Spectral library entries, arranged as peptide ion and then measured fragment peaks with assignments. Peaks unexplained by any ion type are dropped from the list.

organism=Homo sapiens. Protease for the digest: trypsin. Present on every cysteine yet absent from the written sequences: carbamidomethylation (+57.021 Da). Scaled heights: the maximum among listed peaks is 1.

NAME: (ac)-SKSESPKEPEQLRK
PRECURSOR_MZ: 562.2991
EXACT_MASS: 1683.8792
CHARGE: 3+
m/z, RA, ion
129.102, 1.00, y1-H2O
130.050, 0.04, b1
130.087, 0.05, y1-NH3
147.113, 0.07, y1
216.135, 0.03, int(KS)
217.083, 0.03, int(SE)
226.155, 0.19, int(PK)
227.103, 0.03, int(EP)
240.135, 0.07, b2-H2O
258.145, 0.05, b2
303.216, 0.02, y2
313.188, 0.03, int(SPK)
327.166, 0.08, b3-H2O
337.189, 0.03, int(PKE-H2O)
345.180, 0.04, b3
355.200, 0.08, int(PKE)
385.730, 0.33, y6++
416.301, 0.03, y3
441.248, 0.09, y7-H2O++
442.232, 0.04, int(ESPK)
449.218, 0.07, b8-H2O++
458.225, 0.09, b8++
474.221, 0.03, b4
519.286, 0.07, y13+++
543.238, 0.06, b5-H2O
544.361, 0.08, y4
556.298, 0.06, prec-H2O+++
606.341, 0.10, y10++
640.291, 0.06, b6-H2O
658.305, 0.10, b6
661.862, 0.04, y11-H2O++
670.862, 0.05, y11++
673.398, 0.06, y5
705.367, 0.07, y12-H2O++
714.378, 0.37, y12++
753.427, 0.03, y6-NH3
770.453, 0.66, y6
786.398, 0.05, b7
899.494, 0.18, y7
915.439, 0.05, b8
Confidence: 0.98

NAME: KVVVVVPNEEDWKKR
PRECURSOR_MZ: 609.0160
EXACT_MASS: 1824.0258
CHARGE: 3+
m/z, RA, ion
175.119, 0.22, y1
210.161, 0.05, b2-H2O
211.143, 0.05, b2-NH3
228.171, 0.12, b2
298.212, 0.73, int(VVV)
299.247, 0.06, a3
303.213, 0.07, y2
309.196, 0.06, y4++
309.231, 0.06, b3-H2O
310.210, 0.06, b3-NH3
327.239, 0.11, b3
397.280, 0.24, int(VVVV)
426.308, 0.11, b4
431.307, 0.08, y3
525.374, 0.15, b5
552.773, 0.06, y8++
585.217, 0.06, int(PNEED)
592.790, 0.12, y9-NH3++
601.302, 1.00, y9++
617.388, 0.16, y4
624.441, 0.20, b6
650.835, 0.26, y10++
700.377, 0.15, y11++
732.416, 0.13, y5
749.902, 0.08, y12++
750.403, 0.11, y12++ iso1
799.435, 0.18, y13++
861.451, 0.12, y6
990.490, 0.08, y7
1104.528, 0.08, y8
1184.560, 0.09, y9-NH3
1201.594, 0.93, y9
1300.656, 0.10, y10
Confidence: 0.99

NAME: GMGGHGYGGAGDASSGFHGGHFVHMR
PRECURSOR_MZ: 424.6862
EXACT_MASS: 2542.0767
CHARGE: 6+
m/z, RA, ion
175.119, 0.74, y1
189.068, 0.16, b2
222.113, 0.35, y3++
252.109, 0.29, int(GGH)
306.159, 0.28, y2
309.131, 0.17, int(GGHG)
359.844, 0.39, y9+++
443.218, 1.00, y3
456.884, 0.50, y12+++
470.732, 0.45, y8++
485.895, 0.56, y13+++
539.262, 0.83, y9++
542.292, 0.79, y4
612.792, 0.16, y10++
641.306, 0.32, y11++
684.823, 0.65, y12++
689.360, 0.47, y5
728.335, 0.24, y13++
728.837, 0.27, y13++ iso1
883.430, 0.25, y7
940.459, 0.64, y8
Confidence: 0.99

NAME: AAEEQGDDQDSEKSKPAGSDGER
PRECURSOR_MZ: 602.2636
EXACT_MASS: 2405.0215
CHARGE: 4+
m/z, RA, ion
175.119, 0.17, y1
272.125, 0.20, b3
304.161, 0.12, y2
344.230, 0.06, int(KSK)
361.185, 0.23, y3
394.680, 0.46, y8++
401.169, 0.07, b4
502.242, 0.05, y10++
530.922, 0.06, y15+++
563.248, 0.06, y5
566.292, 0.07, y11++
569.261, 0.17, y16+++
620.268, 0.21, y6
626.610, 0.44, y18+++
691.301, 0.15, y7
731.840, 0.21, y14++
788.354, 1.00, y8
795.876, 0.12, y15++
853.382, 0.13, y16++
939.409, 0.23, y18++
994.918, 0.06, y19-NH3++
Confidence: 0.99

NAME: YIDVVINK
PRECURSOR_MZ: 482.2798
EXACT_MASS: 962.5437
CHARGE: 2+
m/z, RA, ion
72.082, 0.29, imm(V)
84.081, 0.17, imm(K-NH3)
86.097, 0.81, imm(L/I)
129.102, 0.42, y1-H2O
130.087, 0.06, y1-NH3
136.076, 1.00, imm(Y)
147.113, 0.10, y1
199.144, 0.03, int(VV)
201.123, 0.11, int(ID-CO)
215.102, 0.08, int(DV)
229.117, 0.03, int(ID)
244.132, 0.03, y2-NH3
249.159, 0.57, a2
261.156, 0.19, y2
277.155, 0.06, b2
314.170, 0.16, int(DVV)
374.241, 0.11, y3
392.180, 0.06, b3
473.305, 0.05, y4
572.375, 0.03, y5
687.405, 0.21, y6
Confidence: 0.99